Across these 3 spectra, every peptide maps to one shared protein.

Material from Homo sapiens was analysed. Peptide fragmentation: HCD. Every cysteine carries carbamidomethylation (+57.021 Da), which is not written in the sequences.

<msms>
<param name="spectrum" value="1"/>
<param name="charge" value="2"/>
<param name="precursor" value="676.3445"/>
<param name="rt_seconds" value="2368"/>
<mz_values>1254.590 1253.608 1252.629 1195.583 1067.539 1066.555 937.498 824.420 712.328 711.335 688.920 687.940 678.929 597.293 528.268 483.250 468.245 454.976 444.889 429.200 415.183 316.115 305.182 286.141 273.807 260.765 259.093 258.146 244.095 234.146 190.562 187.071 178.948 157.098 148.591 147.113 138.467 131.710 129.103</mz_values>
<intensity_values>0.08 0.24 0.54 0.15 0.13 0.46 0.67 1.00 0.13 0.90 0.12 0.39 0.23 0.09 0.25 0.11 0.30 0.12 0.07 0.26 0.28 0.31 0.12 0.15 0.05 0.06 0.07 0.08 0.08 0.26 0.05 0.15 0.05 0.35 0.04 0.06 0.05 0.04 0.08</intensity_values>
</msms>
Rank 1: VGEELINEYASK [0.99]
Ion assignments:
824.420  y7
711.335  y6
937.498  y8
1252.629  y11
1066.555  y9
157.098  b2
316.115  int(GEE)
468.245  y4
415.183  b4
234.146  y2
429.200  int(GEEL)
528.268  b5
286.141  b3
187.071  int(GE)
1195.583  y10
305.182  y3
597.293  y5
129.103  a2
258.146  a3
244.095  int(NE)
259.093  int(EE)
147.113  y1

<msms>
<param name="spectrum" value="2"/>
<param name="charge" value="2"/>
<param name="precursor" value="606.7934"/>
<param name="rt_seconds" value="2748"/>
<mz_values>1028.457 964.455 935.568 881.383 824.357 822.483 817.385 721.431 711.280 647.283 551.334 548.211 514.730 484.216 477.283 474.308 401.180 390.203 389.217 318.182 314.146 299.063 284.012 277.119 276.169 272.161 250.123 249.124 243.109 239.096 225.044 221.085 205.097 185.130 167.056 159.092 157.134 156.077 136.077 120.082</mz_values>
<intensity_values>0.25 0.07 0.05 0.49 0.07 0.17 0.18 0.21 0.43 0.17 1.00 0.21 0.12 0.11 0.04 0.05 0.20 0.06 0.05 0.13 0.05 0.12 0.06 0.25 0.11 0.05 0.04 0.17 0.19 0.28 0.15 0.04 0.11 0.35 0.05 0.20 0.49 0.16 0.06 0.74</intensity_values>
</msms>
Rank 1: ALFGLYM[+15.9949]SASH [0.99]
Ion assignments:
120.082  imm F
157.134  a2
881.383  y8
711.280  y6
185.130  b2
1028.457  y9
548.211  y5
401.180  y4
243.109  y2
817.385  y8-CH4SO
647.283  y6-CH4SO
156.077  y1
318.182  int(LFG)
514.730  y9²⁺
484.216  y5-CH4SO
205.097  int(FG)
964.455  y9-CH4SO
824.357  y7
136.077  imm Y
389.217  b4
314.146  y3

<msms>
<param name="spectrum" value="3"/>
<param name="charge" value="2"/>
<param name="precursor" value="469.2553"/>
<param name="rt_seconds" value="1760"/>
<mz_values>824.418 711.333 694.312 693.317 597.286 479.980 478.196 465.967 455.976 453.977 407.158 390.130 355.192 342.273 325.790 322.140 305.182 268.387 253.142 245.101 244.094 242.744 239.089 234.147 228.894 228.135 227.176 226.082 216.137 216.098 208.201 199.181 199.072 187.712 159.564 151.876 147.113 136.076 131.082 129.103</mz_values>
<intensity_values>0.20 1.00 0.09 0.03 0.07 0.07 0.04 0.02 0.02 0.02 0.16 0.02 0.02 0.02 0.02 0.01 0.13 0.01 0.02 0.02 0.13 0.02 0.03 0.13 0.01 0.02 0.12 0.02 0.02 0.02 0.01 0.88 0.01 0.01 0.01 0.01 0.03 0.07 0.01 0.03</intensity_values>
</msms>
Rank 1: LINEYASK [0.99]
Ion assignments:
711.333  y6
199.181  a2
824.418  y7
407.158  int(NEY)
244.094  int(NE)
234.147  y2
305.182  y3
227.176  b2
694.312  y6-NH3
136.076  imm Y
597.286  y5
478.196  int(NEYA)
129.103  y1-H2O
147.113  y1
693.317  y6-H2O
216.098  int(NE-CO)
226.082  int(NE-H2O)
216.137  y2-H2O
228.135  int(IN)
322.140  int(YAS)

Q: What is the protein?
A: ER membrane protein complex subunit 2 (EMC2, Q15006).

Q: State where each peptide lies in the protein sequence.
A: VGEELINEYASK (36-47), LINEYASK (40-47), ALFGLYMSASH (228-238).

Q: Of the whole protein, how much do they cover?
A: The peptides include 23 of the 297 residues of the protein (8%).